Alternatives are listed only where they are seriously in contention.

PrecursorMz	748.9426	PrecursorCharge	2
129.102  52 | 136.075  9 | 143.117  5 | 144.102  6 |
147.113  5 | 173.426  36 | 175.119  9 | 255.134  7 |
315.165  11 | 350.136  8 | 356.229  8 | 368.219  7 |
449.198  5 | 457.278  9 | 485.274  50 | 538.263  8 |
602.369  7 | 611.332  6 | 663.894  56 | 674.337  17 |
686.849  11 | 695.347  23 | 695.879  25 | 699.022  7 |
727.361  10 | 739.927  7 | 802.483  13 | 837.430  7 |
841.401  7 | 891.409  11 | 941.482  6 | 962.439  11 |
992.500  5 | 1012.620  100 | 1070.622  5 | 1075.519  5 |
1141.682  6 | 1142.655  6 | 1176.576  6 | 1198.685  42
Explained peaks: [(1012.620, "y9"), (663.894, "y12²⁺"), (485.274, "b5"), (1198.685, "y11"), (802.483, "y7"), (315.165, "int. KGE"), (457.278, "a5"), (175.119, "y1"), (356.229, "b4"), (602.369, "y5"), (143.117, "a2")]
Proposed peptide: GIKGEPISIGKLER
Probability correct: 99%
Lower-ranked matches: none
Modified residues: none | Theoretical neutral mass: 1495.8722 Da | Intensity explained: 49% | Backbone bonds with an ion: 7 of 13 | Measured neutral mass: 1495.871 Da

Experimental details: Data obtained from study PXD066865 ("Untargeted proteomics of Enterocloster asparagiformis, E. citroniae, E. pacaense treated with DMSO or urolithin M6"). Experimental condition: material: cell lysate; treatment: vehicle (DMSO); time: 4 h. Protease used: trypsin. Acquisition instrument: Orbitrap Fusion.